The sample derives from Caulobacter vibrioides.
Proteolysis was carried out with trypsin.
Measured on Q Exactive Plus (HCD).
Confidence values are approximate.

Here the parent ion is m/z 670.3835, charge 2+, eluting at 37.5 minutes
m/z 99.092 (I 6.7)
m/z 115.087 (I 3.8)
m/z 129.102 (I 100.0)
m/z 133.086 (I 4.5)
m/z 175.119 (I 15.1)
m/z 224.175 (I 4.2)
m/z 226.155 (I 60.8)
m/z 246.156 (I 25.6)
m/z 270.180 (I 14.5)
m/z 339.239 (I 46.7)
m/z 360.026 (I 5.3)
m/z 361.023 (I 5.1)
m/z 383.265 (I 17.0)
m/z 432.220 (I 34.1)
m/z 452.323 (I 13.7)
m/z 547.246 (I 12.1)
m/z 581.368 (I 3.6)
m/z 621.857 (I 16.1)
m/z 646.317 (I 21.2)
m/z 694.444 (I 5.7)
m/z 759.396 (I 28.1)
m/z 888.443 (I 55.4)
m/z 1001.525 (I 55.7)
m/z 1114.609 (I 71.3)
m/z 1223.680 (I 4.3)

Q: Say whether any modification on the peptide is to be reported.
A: The answer is no.

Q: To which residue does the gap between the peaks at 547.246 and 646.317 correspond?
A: The gap amounts to 99.071; the matching residue is valine (V) at residue mass 99.068.

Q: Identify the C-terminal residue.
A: Arginine, written R.

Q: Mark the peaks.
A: 175.12: y1; 246.16: y2; 432.22: y4; 547.25: y5; 646.32: y6; 759.40: y7; 888.44: y8; 1001.53: y9; 1114.61: y10; 621.86: y11++; 226.16: b2; 339.24: b3; 452.32: b4; 581.37: b5; 694.44: b6

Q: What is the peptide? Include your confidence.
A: PKLIELVDGEAR [99%]

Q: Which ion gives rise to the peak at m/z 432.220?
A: The peak at m/z 432.220 is y4: the last 4 residues (GEAR), charge 1+.

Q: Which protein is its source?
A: Oxidoreductase (CCNA_01178, A0A0H3C6N8), residues 2 to 13.

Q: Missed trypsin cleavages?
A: Count: 1. Location: after K2.